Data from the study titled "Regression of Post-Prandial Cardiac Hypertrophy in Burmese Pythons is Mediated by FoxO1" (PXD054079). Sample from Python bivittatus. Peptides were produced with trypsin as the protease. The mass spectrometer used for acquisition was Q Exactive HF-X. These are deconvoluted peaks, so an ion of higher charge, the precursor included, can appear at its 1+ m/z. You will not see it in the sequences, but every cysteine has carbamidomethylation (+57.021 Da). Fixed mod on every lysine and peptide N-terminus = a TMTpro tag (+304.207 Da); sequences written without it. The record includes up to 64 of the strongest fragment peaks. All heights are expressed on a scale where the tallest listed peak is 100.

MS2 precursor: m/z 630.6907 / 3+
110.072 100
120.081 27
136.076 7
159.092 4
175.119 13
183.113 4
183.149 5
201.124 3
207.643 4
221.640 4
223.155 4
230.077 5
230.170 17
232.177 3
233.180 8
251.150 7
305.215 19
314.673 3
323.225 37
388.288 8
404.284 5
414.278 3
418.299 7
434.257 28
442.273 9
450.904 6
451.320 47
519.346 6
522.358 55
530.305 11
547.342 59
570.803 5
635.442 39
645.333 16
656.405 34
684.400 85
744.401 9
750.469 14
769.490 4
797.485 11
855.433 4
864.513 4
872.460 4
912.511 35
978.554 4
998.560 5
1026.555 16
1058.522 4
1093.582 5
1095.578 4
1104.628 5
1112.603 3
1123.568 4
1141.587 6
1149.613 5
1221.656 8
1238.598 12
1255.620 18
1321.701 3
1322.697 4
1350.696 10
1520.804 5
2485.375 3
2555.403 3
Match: ELHLDNNDLAK (0.99)
Modified residues: only the fixed ones; Elemental formula: C70[13C]14H138N18[15N]4O26; Error: -0.1 ppm; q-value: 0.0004; Species: Python bivittatus; Order not fixed by the main ion series: none
Ion assignments: immonium H = 110.072, internal-LH-CO = 223.155, internal-DN = 230.077, internal-LH = 251.150, tag ion = 305.215, b1 = 434.257, y1 = 451.320, a2 = 519.346, y2 = 522.358, b2 = 547.342, b7²⁺ = 570.803, y3 = 635.442, a3 = 656.405, b3 = 684.400, y4 = 750.469, a4 = 769.490, b4 = 797.485, y5 = 864.513, b5 = 912.511, y6 = 978.554, a6 = 998.560, b6 = 1026.555, y7 = 1093.582, b7-NH3 = 1123.568, b8-NH3 = 1238.598, b8 = 1255.620, b9-H2O = 1350.696